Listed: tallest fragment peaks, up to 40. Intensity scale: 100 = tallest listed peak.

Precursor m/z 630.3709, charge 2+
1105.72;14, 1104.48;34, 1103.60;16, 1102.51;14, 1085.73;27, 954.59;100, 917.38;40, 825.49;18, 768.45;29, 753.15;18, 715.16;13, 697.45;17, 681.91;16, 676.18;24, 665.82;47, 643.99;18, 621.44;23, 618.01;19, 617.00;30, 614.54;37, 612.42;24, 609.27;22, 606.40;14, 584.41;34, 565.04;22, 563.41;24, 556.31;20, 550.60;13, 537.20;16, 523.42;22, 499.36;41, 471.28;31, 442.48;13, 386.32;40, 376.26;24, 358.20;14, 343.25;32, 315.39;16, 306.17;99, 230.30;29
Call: (+229.16)-IQILAGEMR, near certain
Modified residues: a TMT 6/10/11-plex tag on the N-terminus | Elemental formula: C52[13C]4H99N14[15N]O15S | Intensity explained: 48% | Protein: CCR4-NOT transcription complex subunit 1 (PAPYR_2662, A0ABQ8UNT2) | Neutral mass: 1258.727 Da
Marked peaks: 306.17 y2; 315.39 a1; 343.25 b1; 386.32 y7-H2O++; 471.28 b2; 556.31 a3; 584.41 b3; 621.44 parent-H2O++; 697.45 b4; 768.45 b5; 825.49 b6; 917.38 y8; 954.59 b7; 1085.73 b8

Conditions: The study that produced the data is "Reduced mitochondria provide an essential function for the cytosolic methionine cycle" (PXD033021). The sample comes from Paratrimastix pyriformis. Sample conditions: material: cells; tmt channels: differential centrifugation subcellular fractions (LOPIT). The peptides result from digestion with trypsin. Fragment spectra were generated by CID and measured on Orbitrap Fusion. Fragment m/z values are accurate only to about 0.5.